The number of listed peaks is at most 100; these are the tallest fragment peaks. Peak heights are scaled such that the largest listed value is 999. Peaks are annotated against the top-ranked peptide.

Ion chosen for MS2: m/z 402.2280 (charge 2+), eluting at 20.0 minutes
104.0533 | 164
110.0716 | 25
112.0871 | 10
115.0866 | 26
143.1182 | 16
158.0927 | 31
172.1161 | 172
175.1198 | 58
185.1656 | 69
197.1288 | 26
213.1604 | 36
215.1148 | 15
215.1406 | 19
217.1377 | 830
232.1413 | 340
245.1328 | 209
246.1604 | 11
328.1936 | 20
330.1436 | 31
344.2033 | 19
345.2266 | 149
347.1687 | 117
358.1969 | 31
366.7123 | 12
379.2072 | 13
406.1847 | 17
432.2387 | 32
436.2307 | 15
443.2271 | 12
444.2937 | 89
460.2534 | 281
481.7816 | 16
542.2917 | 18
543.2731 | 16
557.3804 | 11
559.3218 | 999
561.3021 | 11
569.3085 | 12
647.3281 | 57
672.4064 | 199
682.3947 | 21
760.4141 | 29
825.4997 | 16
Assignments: 104.0533 imm. M, 112.0871 imm. R-NH3, 158.0927 y1-NH3, 175.1198 y1, 185.1656 int IV-CO, 213.1604 int IV, 215.1148 y2-NH3, 217.1377 a2, 232.1413 y2, 245.1328 b2, 328.1936 y6-NH3++, 330.1436 y3-NH3, 344.2033 b3, 347.1687 y3, 443.2271 y4-NH3, 460.2534 y4, 542.2917 y5-NH3, 559.3218 y5, 672.4064 y6
Top candidate: MIVIDGR
Confidence: firm, 99%
PTMs: none
Chemical formula: C34H62N10O10S
Calculated mass: 802.4371 Da
Error: +5.4 ppm
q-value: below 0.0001
Protein match: Uncharacterized protein (DVU_0410, Q72F08)
Precursor neutral mass: 802.441 Da
Apparently also in the isolation window: AAVHGPNLVGLR/3 at m/z 401.91, with 345.2266 y3, 379.2072 b4, 436.2307 b5, 444.2937 y4, 557.3804 y5, 647.3281 b7, 760.4141 b8, 825.4997 y8

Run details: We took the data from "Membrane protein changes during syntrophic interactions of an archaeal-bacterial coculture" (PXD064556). Species listed for the study: Nitratidesulfovibrio vulgaris str. Hildenborough and Methanococcus maripaludis S2. Recorded for this sample: material: whole cells; medium: CCMA medium, anaerobic, 37 °C; time: stationary phase. enzyme=trypsin. Recorded with HCD fragmentation (instrument: Orbitrap Exploris 480).